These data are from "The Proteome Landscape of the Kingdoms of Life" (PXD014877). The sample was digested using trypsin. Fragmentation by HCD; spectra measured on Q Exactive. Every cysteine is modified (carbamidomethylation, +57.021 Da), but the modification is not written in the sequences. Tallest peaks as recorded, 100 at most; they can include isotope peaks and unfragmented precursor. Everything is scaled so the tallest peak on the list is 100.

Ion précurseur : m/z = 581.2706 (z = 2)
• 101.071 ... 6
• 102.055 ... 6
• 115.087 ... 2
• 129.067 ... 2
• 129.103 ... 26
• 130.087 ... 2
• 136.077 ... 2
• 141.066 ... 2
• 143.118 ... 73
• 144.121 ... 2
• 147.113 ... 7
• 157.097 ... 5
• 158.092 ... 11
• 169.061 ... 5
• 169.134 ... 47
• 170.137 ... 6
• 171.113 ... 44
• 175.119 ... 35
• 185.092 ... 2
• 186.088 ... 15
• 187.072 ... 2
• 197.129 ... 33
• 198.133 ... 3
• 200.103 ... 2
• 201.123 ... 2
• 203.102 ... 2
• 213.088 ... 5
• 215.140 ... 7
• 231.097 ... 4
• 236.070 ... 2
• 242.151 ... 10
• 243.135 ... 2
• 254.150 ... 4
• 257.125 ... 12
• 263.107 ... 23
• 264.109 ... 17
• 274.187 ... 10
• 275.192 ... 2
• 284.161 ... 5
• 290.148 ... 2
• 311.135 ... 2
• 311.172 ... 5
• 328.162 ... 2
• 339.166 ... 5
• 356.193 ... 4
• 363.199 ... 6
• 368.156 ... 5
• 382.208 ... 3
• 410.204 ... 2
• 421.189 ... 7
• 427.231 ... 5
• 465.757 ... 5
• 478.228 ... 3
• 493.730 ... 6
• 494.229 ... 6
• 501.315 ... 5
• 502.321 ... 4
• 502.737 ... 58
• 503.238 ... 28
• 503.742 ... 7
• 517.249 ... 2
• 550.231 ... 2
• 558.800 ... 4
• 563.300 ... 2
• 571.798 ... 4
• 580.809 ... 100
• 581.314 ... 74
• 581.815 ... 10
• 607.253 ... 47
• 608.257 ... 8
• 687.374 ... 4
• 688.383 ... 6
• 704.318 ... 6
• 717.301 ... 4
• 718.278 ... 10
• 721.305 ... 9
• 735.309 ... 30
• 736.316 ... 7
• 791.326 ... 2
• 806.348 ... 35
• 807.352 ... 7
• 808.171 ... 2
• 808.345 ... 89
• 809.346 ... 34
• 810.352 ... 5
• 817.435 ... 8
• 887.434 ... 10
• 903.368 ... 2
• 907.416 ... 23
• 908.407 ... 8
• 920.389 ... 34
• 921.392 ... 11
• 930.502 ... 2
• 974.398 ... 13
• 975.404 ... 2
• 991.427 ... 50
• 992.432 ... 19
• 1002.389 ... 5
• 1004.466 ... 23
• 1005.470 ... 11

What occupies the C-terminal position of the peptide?
Arginine, symbol R.

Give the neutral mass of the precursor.
1160.527 Da [(m/z − 1.00728) × 2].

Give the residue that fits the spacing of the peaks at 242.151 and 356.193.
That is a gap of 114.042, so it matches asparagine (N) (residue mass 114.043).

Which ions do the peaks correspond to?
175.119,y1 +R
290.148,y2 +D
421.189,y3 +M
550.231,y4 +E
607.253,y5 +G
735.309,y6 +Q
368.156,y6++
806.348,y7 +A
920.389,y8 +N
991.427,y9 +A
171.113,b2 +AV
242.151,b3 +A
356.193,b4 +N
427.231,b5 +A
158.092,y1-NH3
717.301,y6-H2O
718.278,y6-NH3
903.368,y8-NH3
974.398,y9-NH3
339.166,b4-NH3
410.204,b5-NH3
143.118,a2
169.061,int(GE-H2O)
186.088,int(AN)
187.072,int(GE)
200.103,int(AQ)
257.125,int(ANA)
101.071,Q immonium
102.055,E immonium
144.121,a2 iso1
608.257,y5 iso1
736.316,y6 iso1
807.352,y7 iso1
921.392,y8 iso1
975.404,y9-NH3 iso1
992.432,y9 iso1

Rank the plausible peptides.
1. AVANAQGEMDR | high, 99%
Further peaks fit a co-eluting peptide: GVPVSNEDSTR, charge 2, m/z 580.78; its peaks: b2 157.097, b3 254.150, y3 363.199, y4 478.228, y7 808.345, y8 907.416, y9 1004.466